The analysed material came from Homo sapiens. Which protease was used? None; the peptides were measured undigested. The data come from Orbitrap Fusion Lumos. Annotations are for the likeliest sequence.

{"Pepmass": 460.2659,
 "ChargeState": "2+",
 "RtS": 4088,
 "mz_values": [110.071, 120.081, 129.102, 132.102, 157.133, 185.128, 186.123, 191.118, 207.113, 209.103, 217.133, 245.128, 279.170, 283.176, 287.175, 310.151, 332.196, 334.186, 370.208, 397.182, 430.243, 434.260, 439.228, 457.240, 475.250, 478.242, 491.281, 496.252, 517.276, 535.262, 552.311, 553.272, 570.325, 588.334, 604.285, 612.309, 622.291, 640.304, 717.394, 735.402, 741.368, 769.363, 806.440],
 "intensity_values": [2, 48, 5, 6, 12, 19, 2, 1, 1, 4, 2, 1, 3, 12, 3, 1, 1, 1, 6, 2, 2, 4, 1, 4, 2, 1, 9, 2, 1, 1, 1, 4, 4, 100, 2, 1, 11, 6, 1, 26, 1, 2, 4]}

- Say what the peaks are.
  {"132.102": "y1", "434.260": "y4", "491.281": "y5", "588.334": "y6", "735.402": "y7", "806.440": "y8", "185.128": "b2", "332.196": "b3", "570.325": "y6-18", "717.394": "y7-18", "157.133": "a2", "186.123": "int(GK)", "217.133": "int(FP-28)", "245.128": "int(FP)", "283.176": "int(PGK)", "370.208": "int(PGKS)", "430.243": "int(FPGK)", "457.240": "int(PGKSS)", "120.081": "F immonium"}

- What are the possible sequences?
  #1 LAFPGKSSL | 99%

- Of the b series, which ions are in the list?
  b2 and b3.

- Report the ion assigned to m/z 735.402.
  m/z 735.402 is assigned as y7, that is, the last 7 residues (FPGKSSL), charge 1+.